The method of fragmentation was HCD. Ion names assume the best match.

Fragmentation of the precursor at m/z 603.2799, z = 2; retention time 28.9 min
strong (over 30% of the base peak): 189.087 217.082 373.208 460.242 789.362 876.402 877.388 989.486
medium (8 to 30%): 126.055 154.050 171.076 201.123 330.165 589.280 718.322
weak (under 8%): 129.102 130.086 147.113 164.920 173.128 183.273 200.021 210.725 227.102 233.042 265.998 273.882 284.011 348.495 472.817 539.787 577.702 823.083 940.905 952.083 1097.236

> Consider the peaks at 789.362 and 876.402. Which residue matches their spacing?
The match is serine (S): gap 87.040, residue mass 87.032.

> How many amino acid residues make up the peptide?
11 residues.

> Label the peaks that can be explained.
147.113,y1
373.208,y3
460.242,y4
589.280,y5
718.322,y6
789.362,y7
876.402,y8
989.486,y9
217.082,b2
330.165,b3
129.102,y1-H2O
130.086,y1-NH3
189.087,a2
173.128,internal LS-CO
201.123,internal LS
227.102,internal PE

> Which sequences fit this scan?
1. SELSAEESPEK [near certain, 99%]